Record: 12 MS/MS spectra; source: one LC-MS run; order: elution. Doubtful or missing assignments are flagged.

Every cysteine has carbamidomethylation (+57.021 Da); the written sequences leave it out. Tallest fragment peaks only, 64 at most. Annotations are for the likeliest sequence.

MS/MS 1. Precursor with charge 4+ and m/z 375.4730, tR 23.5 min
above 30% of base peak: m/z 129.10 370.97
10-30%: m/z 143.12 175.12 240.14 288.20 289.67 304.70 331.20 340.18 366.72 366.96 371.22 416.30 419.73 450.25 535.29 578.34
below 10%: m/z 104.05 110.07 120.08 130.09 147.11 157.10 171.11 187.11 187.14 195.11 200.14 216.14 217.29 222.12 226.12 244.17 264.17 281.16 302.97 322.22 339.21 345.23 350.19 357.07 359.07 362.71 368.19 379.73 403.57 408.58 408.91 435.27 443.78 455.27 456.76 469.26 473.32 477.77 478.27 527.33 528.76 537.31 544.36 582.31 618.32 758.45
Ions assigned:
- 175.12: y_1
- 200.14: y_3-NH3++
- 240.14: b_2-H2O
- 264.17: y_4-NH3++
- 288.20: y_2
- 322.22: y_5++
- 368.19: b_3-H2O
- 370.97: parent-H2O++++
- 371.22: b_6++
- 379.73: y_6++
- 416.30: y_3
- 419.73: b_7-H2O++
- 435.27: y_7-NH3++
- 443.78: y_7++
- 469.26: b_8-H2O++
- 478.27: b_8++
- 527.33: y_4-NH3
- 544.36: y_4
- 758.45: y_6
What it could be:
1. EKQQVKDVQKLR: 99%

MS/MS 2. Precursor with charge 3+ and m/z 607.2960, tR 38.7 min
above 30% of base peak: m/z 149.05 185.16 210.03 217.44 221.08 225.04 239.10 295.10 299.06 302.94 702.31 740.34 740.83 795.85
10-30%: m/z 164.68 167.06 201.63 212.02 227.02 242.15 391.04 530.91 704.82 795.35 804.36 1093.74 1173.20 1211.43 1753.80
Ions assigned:
- 185.16: a_2
- 702.31: y_6
- 704.82: y_12++
- 740.34: y_13++
- 740.83: y_13++ isotope
- 795.35: y_14-H2O++
- 795.85: y_14-NH3++
- 804.36: y_14++
What it could be:
1. VIQAGMFDQKSSSHER: 90%

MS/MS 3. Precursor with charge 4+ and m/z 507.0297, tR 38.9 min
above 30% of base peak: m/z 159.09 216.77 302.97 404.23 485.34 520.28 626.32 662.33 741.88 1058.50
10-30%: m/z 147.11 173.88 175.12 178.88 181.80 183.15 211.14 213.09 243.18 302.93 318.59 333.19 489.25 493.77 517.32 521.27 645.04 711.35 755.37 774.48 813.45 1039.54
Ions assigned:
- 147.11: y_1
- 243.18: y_4++
- 485.34: y_4
- 493.77: y_9++
- 520.28: b_9++
- 626.32: b_11++
- 711.35: b_13-H2O++
- 774.48: y_7
- 1039.54: b_9
What it could be:
1. RDVKNSPLEPDTSTPLKK: 60%
2. anything else: 40%

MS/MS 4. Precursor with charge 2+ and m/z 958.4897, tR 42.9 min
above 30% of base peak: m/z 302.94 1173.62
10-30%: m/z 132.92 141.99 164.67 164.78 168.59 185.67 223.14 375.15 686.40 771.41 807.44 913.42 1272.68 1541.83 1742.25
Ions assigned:
- 375.15: b_4
- 686.40: y_6
- 771.41: y_15++
- 1173.62: y_11
- 1272.68: y_12
- 1541.83: y_15
What it could be:
1. SSEAPATVELSSAPSAQKR: 60%
2. anything else: 40%

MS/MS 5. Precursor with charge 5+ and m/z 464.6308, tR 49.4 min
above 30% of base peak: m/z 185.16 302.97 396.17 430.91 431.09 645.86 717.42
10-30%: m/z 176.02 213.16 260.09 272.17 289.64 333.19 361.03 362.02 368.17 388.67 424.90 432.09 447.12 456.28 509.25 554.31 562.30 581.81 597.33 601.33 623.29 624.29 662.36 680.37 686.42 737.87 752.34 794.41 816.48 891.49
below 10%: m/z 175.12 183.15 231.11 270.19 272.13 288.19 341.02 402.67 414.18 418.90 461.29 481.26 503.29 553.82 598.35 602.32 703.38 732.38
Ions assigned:
- 260.09: internal-SGD
- 333.19: y_2
- 396.17: b_3-H2O
- 414.18: b_3
- 430.91: y_11+++
- 461.29: y_3
- 509.25: b_4-H2O
- 553.82: y_9++
- 597.33: y_10++
- 623.29: b_5-H2O
- 624.29: b_5-NH3
- 645.86: y_11++
- 703.38: y_12++
- 752.34: b_6-H2O
- 891.49: y_7
What it could be:
1. EFHLNESGDPSSKSTEIKWK: 90%

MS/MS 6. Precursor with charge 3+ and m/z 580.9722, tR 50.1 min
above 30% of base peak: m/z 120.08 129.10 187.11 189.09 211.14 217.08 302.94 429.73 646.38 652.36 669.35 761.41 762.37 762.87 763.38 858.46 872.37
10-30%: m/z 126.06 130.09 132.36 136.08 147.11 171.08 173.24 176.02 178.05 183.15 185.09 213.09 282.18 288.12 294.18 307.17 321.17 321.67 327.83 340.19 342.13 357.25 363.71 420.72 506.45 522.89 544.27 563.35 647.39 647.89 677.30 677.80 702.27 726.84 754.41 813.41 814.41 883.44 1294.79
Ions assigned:
- 129.10: y_1-H2O
- 130.09: y_1-NH3
- 147.11: y_1
- 187.11: a_2
- 321.17: b_6++
- 342.13: internal-EPD
- 357.25: y_3
- 429.73: y_8++
- 544.27: b_5
- 646.38: y_6
- 754.41: b_7
- 761.41: y_7
- 858.46: y_8
What it could be:
1. DVKNSPLEPDTSTPLK: 99%

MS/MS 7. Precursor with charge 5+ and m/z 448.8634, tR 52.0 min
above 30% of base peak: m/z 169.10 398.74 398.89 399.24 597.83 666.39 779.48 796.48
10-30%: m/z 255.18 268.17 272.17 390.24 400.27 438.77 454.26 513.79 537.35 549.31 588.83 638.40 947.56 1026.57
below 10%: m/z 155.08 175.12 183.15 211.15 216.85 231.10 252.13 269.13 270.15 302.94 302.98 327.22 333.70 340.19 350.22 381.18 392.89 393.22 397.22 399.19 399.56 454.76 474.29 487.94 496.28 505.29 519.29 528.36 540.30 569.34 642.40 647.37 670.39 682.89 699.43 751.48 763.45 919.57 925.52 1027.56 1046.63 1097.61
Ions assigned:
- 155.08: internal-PG
- 169.10: internal-PA
- 175.12: y_1
- 183.15: internal-PL-CO
- 211.15: internal-PL
- 231.10: internal-TE
- 252.13: internal-PAT-H2O
- 268.17: internal-PAV
- 269.13: internal-PGN
- 270.15: internal-PAT
- 272.17: y_2
- 327.22: b_3
- 333.70: b_6++
- 340.19: internal-PLE
- 350.22: y_6++
- 390.24: b_7++
- 397.22: internal-PGNK
- 398.74: y_7++
- 398.89: y_11+++
- 399.19: internal-PATE
- 400.27: y_3
- 438.77: b_8++
- 454.26: y_8-H2O++
- 474.29: b_9++
- 487.94: y_14+++
- 513.79: y_9++
- 528.36: y_4
- 537.35: b_5
- 540.30: y_10-H2O++
- 549.31: y_10++
- 588.83: y_11-H2O++
- 597.83: y_11++
- 638.40: a_6
- 642.40: y_5
- 647.37: y_12++
- 666.39: b_6
- 682.89: y_13++
- 699.43: y_6
- 751.48: a_7
- 779.48: b_7
- 796.48: y_7
- 919.57: a_9
- 925.52: y_8
- 947.56: b_9
- 1026.57: y_9
- 1046.63: b_10
- 1097.61: y_10
What it could be:
1. GLRPLELPAVPATEPGNKKPR: 99%

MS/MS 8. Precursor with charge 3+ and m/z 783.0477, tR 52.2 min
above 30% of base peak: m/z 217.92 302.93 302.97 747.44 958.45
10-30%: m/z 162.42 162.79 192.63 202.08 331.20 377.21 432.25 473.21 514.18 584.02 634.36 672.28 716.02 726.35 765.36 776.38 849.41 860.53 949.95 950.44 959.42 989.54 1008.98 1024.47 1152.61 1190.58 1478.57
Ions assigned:
- 331.20: b_3
- 377.21: y_3
- 432.25: b_4
- 473.21: b_9++
- 514.18: internal-PEDGD
- 634.36: y_5
- 747.44: y_6
- 860.53: y_7
- 949.95: y_16-NH3++
- 958.45: y_16++
- 1008.98: y_17++
- 1152.61: y_9
What it could be:
1. TTKTPEDGDYSYEIIEKTTR: 90%

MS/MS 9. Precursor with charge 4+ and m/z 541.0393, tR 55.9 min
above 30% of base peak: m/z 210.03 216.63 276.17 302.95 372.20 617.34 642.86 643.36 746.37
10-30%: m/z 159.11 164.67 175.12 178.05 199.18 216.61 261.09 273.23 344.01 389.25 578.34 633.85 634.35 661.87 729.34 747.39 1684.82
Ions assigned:
- 175.12: y_1
- 276.17: y_2
- 389.25: y_3
- 578.34: b_10++
- 617.34: y_5
- 633.85: b_11-H2O++
- 634.35: b_11-NH3++
- 642.86: b_11++
- 643.36: b_11++ isotope
- 729.34: y_6-NH3
- 746.37: y_6
What it could be:
1. KLDKLKSEVNEMENNLTR: 90%

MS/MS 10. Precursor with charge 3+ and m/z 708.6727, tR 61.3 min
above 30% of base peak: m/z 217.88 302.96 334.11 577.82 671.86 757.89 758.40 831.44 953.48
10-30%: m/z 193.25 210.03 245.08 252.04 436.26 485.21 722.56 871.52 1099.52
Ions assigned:
- 245.08: internal-DE
- 334.11: b_3
- 436.26: y_8++
- 577.82: y_11++
- 671.86: y_13++
- 831.44: y_16++
- 871.52: y_8
- 953.48: y_18++
What it could be:
1. SMDEFTASTPADLGEAGRLR: 90%

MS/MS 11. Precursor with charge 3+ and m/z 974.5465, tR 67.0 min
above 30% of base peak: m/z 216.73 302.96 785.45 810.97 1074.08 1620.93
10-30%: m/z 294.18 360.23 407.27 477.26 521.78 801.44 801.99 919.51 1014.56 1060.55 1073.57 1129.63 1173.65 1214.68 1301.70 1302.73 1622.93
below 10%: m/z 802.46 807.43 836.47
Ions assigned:
- 294.18: y_6++
- 360.23: y_4
- 407.27: internal-PPVL
- 521.78: b_12-H2O++
- 785.45: y_8
- 801.44: b_9
- 802.46: y_16-NH3++
- 810.97: y_16++
- 1014.56: y_10
- 1060.55: b_12
- 1173.65: b_13
- 1214.68: y_12
- 1301.70: b_14
- 1620.93: y_16
What it could be:
1. TAGKTAATVTSALQPPVLSLTQPTQVGVGK: 90%

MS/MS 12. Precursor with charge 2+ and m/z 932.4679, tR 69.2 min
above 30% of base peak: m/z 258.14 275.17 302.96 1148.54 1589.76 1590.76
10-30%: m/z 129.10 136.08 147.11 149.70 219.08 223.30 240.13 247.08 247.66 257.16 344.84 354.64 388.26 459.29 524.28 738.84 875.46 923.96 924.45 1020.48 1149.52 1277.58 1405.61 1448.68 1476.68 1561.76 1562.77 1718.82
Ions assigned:
- 129.10: y_1-H2O
- 147.11: y_1
- 219.08: a_2
- 247.08: b_2
- 257.16: y_2-H2O
- 258.14: y_2-NH3
- 275.17: y_2
- 388.26: y_3
- 459.29: y_4
- 738.84: b_12++
- 923.96: parent-NH3++
- 1020.48: b_8
- 1148.54: b_9
- 1277.58: b_10
- 1448.68: a_12
- 1476.68: b_12
- 1561.76: a_13
- 1562.77: a_13 isotope
- 1589.76: b_13
- 1590.76: b_13 isotope
What it could be:
1. DMELFRDIQEQALQK: 99%

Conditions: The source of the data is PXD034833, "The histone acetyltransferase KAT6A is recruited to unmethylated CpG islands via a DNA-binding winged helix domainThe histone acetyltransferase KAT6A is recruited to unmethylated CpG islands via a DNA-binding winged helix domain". organism=Homo sapiens. Conditions of this sample: strain: HEK293; material: cells; extract: FLAG immunoprecipitation. For digestion, trypsin was used. Mass spectrometer: Q Exactive HF. Fragmentation method: HCD.